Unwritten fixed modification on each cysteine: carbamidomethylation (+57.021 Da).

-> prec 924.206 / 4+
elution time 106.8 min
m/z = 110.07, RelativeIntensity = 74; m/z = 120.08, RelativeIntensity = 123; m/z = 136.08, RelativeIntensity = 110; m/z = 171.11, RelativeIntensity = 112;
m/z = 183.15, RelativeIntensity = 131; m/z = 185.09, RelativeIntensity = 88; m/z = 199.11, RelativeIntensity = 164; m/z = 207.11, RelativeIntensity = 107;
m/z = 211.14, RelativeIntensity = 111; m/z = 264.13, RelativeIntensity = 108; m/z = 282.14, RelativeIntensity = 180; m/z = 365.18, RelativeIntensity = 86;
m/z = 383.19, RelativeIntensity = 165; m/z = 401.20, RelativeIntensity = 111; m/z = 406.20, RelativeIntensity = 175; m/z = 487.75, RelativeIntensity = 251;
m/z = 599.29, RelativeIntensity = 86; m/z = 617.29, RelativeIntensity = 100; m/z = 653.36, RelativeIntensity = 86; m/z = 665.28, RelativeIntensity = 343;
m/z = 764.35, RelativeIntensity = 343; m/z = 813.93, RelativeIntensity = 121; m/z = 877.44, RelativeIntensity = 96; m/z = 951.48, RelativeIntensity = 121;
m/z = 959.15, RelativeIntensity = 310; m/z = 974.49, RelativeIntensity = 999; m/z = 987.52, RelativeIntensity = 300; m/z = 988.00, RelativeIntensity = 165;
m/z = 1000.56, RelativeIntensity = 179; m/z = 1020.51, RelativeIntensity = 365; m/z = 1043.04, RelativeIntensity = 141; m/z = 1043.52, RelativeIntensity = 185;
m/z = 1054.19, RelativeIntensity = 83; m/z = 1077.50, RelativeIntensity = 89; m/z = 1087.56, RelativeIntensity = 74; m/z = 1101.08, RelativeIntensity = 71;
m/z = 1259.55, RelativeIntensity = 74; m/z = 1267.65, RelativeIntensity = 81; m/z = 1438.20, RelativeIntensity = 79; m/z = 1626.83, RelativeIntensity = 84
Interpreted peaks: 110.07: H immonium, 120.08: F immonium, 136.08: Y immonium, 171.11: PT-CO internal, 183.15: PL-CO internal, 185.09: PS internal, 199.11: PT internal, 207.11: a2, 211.14: PL internal, 264.13: PSP-H2O internal, 282.14: PSP internal, 383.19: TPSP internal, 401.20: PTTT internal, 406.20: y4, 487.75: y10^2+, 617.29: b6-H2O, 653.36: PDKAQI internal, 665.28: y7, 764.35: y8, 813.93: y16^2+, 877.44: y9, 959.15: y27^3+, 974.49: y10, 987.52: y19^2+, 1020.51: y29^3+, 1043.04: y20-NH3^2+, 1054.19: y30^3+, 1087.56: y11, 1101.08: y21^2+, 1267.65: y24^2+, 1438.20: y27^2+, 1626.83: y16
Top candidate: YAPTTTPSPEDGFEVQPLHPDKAQIPIVGSN[Deamidated]GSSR
Chance of being right: 85%
Other contenders: none of these (15%)
PTMs: deamidation on N31
Monoisotopic mass: 3692.7958 Da
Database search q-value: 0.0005
Residues whose order the peaks leave open: Y1-T5, P7-S8, P9-D11, G12-E14, V15-Q16, P17-H19, P20-Q24, G29-N31, G32-R35

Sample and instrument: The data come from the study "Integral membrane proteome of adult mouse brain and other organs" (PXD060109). Derived from Mus musculus. Enzyme: trypsin.